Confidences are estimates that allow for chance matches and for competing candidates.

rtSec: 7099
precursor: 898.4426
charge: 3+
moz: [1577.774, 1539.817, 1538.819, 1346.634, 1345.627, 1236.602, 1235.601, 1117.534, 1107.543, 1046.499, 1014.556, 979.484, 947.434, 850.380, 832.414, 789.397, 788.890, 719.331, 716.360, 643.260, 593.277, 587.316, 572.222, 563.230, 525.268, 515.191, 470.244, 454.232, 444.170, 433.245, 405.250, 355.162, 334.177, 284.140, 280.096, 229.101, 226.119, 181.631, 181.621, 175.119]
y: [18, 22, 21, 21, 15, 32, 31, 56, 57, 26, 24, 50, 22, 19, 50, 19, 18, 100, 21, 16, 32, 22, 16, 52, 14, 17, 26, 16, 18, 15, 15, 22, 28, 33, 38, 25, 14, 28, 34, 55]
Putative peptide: LGYVC(+57.02)PQEVAPMLQQFIRPWC(+57.02)T
Probability: 0.99
Elemental formula: C122H185N31O32S3; Monoisotopic mass: 2692.2964 Da; Share of listed intensity explained: 74%; Bonds covered: 14 of 21; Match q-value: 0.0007
Fragment matches: {"226.119": "int PQ", "229.101": "int PM", "280.096": "y2", "284.140": "int PW", "334.177": "b3", "355.162": "int PQE", "405.250": "a4", "433.245": "b4", "444.170": "int PWC(+57.02)", "454.232": "int PQEV", "470.244": "int PMLQ", "515.191": "int C(+57.02)PQE", "525.268": "int PQEVA", "563.230": "y4", "593.277": "b5", "719.331": "y5", "788.890": "y12^2+", "789.397": "y12^2+ isotope", "832.414": "y6", "947.434": "b8", "979.484": "y7", "1046.499": "b9", "1107.543": "y8", "1117.534": "b10", "1235.601": "y9", "1236.602": "y9 isotope", "1345.627": "b12", "1346.634": "b12 isotope"}

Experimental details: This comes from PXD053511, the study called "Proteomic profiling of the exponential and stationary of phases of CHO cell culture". Sample species: Cricetulus griseus. Sample details: strain: CHO-K1GS (non-antibody producing); material: cell pellet; medium: CD FortiCHO with 4 mM L-glutamine; treatment: cycloheximide before harvest; dose: 100 µg/ml for 5 min; time: 96 h (exponential phase). Proteins were digested with trypsin. For these measurements the instrument was Orbitrap Eclipse and fragmentation was done by HCD.